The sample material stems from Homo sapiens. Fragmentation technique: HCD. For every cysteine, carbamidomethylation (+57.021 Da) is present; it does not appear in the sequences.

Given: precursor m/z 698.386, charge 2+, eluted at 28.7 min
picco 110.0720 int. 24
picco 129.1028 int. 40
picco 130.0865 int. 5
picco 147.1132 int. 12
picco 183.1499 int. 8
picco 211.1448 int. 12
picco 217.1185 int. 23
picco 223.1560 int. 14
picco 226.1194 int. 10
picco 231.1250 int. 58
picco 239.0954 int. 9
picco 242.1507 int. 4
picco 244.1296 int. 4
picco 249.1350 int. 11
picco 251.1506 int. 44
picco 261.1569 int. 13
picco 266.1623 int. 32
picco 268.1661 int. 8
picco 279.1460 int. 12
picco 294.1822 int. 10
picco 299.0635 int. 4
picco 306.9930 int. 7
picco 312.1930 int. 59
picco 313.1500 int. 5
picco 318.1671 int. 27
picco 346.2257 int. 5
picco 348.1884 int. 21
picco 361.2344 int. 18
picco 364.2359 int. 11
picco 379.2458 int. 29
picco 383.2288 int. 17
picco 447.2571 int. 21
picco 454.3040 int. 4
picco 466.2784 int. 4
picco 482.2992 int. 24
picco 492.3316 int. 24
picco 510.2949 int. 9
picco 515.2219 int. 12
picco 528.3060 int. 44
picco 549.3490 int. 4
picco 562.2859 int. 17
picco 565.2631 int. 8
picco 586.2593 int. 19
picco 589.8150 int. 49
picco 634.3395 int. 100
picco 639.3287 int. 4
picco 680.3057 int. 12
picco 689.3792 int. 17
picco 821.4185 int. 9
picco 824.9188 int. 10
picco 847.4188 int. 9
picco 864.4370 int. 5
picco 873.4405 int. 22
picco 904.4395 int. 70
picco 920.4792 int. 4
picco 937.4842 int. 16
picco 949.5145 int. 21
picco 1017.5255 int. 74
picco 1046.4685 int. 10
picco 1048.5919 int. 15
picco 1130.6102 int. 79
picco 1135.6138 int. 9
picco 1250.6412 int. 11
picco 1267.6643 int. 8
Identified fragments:
* 110.0720 = imm H
* 129.1028 = y1-H2O
* 130.0865 = y1-NH3
* 147.1132 = y1
* 223.1560 = int HL-CO
* 244.1296 = y2-NH3
* 249.1350 = b2-NH3
* 251.1506 = int HL
* 261.1569 = y2
* 266.1623 = b2
* 348.1884 = y3
* 361.2344 = b3-H2O
* 364.2359 = int HLI
* 379.2458 = b3
* 447.2571 = y4
* 492.3316 = b4
* 549.3490 = b5
* 562.2859 = y5
* 634.3395 = y12 2+
* 689.3792 = prec-H2O 2+
* 847.4188 = y8
* 904.4395 = y9
* 949.5145 = b9
* 1017.5255 = y10
* 1048.5919 = b10
* 1130.6102 = y11
* 1135.6138 = b11
* 1250.6412 = y12-NH3
* 1267.6643 = y12
Call: KHLIGGLDDVSNK
Reliability: 99%
Theoretical neutral mass: 1394.7518 Da; Explained intensity: 58%; Cleavages seen: 10 of 12; Organism: Homo sapiens